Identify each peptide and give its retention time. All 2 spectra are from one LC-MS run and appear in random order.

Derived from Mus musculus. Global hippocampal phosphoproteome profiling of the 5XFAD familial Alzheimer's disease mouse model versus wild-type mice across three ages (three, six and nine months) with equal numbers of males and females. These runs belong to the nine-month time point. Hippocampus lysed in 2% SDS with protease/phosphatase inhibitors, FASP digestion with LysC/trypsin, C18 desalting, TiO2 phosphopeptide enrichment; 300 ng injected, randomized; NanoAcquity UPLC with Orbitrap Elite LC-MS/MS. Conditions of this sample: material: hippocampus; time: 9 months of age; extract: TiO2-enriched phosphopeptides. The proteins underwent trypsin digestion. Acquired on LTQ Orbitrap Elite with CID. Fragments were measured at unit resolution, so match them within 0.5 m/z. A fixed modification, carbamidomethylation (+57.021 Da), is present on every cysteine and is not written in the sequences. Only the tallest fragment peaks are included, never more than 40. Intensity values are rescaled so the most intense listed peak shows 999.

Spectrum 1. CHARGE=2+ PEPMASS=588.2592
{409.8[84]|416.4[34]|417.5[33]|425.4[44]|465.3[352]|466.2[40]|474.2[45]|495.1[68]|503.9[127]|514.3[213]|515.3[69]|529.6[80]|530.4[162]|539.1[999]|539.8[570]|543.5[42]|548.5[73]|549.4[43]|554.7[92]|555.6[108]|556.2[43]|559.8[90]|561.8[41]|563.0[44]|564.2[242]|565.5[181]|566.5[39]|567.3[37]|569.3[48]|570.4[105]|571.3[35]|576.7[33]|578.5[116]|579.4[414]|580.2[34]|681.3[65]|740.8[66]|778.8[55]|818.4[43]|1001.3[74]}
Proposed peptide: VEEHS(ph)PLER, probability 99%
Marked peaks: 514.3 (y4+), 681.3 (y5+ +S(ph)), 818.4 (y6+ +H), 409.8 (y6++), 474.2 (y7++ +E), 495.1 (b4+), 1001.3 (b8+), 465.3 (y7-H2O++), 564.2 (b5-H3PO4+), 539.1 (parent-H3PO4++), 579.4 (parent-H2O++), 515.3 (y4+ isotope)
Retention time: 37.1 min

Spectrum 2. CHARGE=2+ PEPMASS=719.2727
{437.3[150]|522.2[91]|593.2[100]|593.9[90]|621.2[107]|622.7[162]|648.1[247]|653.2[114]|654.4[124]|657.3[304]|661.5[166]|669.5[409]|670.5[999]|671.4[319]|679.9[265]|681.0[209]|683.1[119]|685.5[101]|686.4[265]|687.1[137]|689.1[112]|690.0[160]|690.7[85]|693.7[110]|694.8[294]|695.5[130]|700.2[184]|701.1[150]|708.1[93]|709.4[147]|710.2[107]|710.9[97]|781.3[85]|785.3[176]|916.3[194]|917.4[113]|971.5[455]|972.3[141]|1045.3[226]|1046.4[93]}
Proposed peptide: GPS(ph)AEMQGYMMR, probability 99%
Marked peaks: 437.3 (y3+ +MMR), 657.3 (y5+ +GY), 785.3 (y6+ +Q), 916.3 (y7+ +M), 1045.3 (y8+ +E), 690.7 (y11++ +PS(ph)A), 522.2 (b5+), 653.2 (b6+ +M), 781.3 (b7+ +Q), 670.5 (parent-H3PO4++), 917.4 (y7+ isotope), 1046.4 (y8+ isotope)
Retention time: 66.0 min